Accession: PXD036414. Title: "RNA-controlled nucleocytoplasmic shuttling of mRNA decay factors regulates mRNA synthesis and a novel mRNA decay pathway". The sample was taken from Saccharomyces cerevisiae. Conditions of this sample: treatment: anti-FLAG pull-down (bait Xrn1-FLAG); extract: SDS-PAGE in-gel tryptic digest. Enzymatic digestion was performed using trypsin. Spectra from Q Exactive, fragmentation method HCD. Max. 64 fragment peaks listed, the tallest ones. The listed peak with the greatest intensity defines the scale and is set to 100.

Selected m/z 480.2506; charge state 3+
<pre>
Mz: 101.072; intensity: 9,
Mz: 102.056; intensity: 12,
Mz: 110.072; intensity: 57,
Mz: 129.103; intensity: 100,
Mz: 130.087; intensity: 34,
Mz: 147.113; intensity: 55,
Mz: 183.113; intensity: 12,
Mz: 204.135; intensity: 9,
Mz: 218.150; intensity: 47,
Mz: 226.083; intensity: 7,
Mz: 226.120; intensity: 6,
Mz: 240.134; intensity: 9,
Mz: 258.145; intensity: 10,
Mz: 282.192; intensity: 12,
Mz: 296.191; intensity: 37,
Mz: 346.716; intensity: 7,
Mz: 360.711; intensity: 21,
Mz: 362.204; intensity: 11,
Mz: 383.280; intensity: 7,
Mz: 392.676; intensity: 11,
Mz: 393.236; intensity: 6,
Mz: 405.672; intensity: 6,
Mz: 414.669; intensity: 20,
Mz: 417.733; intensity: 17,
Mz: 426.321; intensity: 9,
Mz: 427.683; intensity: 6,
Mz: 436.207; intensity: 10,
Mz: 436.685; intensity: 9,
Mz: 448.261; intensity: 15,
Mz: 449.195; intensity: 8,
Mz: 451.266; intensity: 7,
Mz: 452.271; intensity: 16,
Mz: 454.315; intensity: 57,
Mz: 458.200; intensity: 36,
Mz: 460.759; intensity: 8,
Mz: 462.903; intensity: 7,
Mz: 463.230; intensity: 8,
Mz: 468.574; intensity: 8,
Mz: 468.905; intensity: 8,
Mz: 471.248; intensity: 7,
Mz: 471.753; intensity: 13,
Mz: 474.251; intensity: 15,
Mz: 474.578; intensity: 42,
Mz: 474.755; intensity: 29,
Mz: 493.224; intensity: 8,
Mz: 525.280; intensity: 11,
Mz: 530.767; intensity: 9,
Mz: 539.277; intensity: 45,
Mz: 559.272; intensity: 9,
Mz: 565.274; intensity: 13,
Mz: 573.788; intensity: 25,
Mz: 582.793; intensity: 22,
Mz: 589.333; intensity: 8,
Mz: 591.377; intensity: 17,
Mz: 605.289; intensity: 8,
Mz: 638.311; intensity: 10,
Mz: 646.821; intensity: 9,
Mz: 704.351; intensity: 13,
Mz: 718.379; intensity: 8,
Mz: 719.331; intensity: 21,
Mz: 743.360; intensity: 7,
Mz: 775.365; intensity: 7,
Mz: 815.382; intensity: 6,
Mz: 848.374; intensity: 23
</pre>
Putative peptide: RLLAHENNESQK
Estimated confidence: 0.99
Mass error: -1.7 ppm
Share of listed intensity explained: 64%
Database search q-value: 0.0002
Source protein: Sister chromatid cohesion protein PDS5 (PDS5, Q04264)
Location: 1197-1208
Order not shown by the fragments: R1-L3
Assignments:
147.113,y1 +K
362.204,y3 +SQ
605.289,y5 +NE
719.331,y6 +N
848.374,y7 +E
493.224,y8^2+ +H
383.280,b3 +RLL
454.315,b4 +A
591.377,b5 +H
296.191,b5^2+
360.711,b6^2+ +E
417.733,b7^2+ +N
474.755,b8^2+ +N
539.277,b9^2+ +E
582.793,b10^2+ +S
646.821,b11^2+ +Q
129.103,y1-H2O
130.087,y1-NH3
258.145,y2-NH3
530.767,b9-NH3^2+
573.788,b10-H2O^2+
638.311,b11-NH3^2+
426.321,a4
474.251,prec-H2O^3+
474.578,prec-NH3^3+
101.072,Q immonium
102.056,E immonium
110.072,H immonium